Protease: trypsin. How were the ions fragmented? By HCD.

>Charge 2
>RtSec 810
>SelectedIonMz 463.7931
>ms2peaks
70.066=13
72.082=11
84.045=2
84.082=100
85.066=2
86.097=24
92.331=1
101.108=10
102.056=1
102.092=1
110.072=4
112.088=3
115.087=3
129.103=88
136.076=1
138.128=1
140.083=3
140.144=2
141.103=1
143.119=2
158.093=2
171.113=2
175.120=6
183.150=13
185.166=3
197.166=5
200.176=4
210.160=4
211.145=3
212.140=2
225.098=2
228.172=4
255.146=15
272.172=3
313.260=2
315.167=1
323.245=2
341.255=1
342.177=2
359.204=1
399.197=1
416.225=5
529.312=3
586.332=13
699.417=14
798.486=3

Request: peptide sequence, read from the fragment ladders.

A neutral mass of 925.572 Da follows from the precursor at m/z 463.7931 with charge 2+.

In the y series, reading runs from the C-terminus and begins at water plus a proton (19.018):
y1 175.120: +156.102 = R
y2 272.172: +97.052 = P
y3 359.204: +87.032 = S
y4 416.225: +57.021 = G
y5 529.312: +113.087 = L/I
y6 586.332: +57.020 = G
y7 699.417: +113.085 = L/I
y8 798.486: +99.069 = V
Subtract the last y ion from the whole peptide (MH+): 128.09 = K

b-ion series, N-terminus onward, starting at 1.007 (a proton):
b2 228.172: +227.165 = possibly K + V
b3 341.255: +113.083 = L/I

KVIGIGSPR, calculated mass 925.571 Da, is the peptide that was matched. These steps cannot tell L from I.

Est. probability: 99%
Peak annotations:
84.082	imm K-17
86.097	imm L/I
255.146	y2-17
699.417	y7
586.332	y6
70.066	imm P
72.082	imm V
101.108	a1
175.120	y1
416.225	y4
210.160	b2-18
200.176	a2
228.172	b2
211.145	b2-17
272.172	y2
798.486	y8
112.088	imm R-17
529.312	y5
342.177	y3-17
313.260	a3
158.093	y1-17
323.245	b3-18
315.167	int. GIGS
359.204	y3
399.197	y4-17
341.255	b3